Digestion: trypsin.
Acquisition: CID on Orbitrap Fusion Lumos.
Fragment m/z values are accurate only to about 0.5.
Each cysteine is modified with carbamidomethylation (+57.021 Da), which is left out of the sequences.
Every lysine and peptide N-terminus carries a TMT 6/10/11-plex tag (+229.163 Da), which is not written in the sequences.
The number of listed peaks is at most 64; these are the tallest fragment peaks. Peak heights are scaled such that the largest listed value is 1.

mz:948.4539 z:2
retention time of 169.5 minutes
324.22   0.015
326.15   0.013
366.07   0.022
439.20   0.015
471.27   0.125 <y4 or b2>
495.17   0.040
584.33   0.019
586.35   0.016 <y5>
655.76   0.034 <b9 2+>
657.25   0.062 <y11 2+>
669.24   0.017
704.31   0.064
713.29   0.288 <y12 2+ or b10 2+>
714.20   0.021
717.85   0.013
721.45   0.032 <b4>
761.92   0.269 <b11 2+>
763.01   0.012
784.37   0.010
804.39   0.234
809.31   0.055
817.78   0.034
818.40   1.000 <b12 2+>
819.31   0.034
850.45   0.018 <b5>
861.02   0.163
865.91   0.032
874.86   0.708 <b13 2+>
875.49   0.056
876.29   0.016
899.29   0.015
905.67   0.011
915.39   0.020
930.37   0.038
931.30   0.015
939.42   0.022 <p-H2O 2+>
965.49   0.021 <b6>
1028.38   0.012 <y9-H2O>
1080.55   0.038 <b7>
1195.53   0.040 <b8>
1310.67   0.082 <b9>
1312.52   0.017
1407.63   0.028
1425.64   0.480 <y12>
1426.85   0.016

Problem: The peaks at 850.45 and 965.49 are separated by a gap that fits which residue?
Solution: The separation is 115.04, consistent with aspartate (D) at residue mass 115.03.

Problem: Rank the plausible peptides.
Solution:
1) LQLHEDDDDDPLIE (confidence 0.99)

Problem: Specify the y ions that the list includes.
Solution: y5, y11 and y12.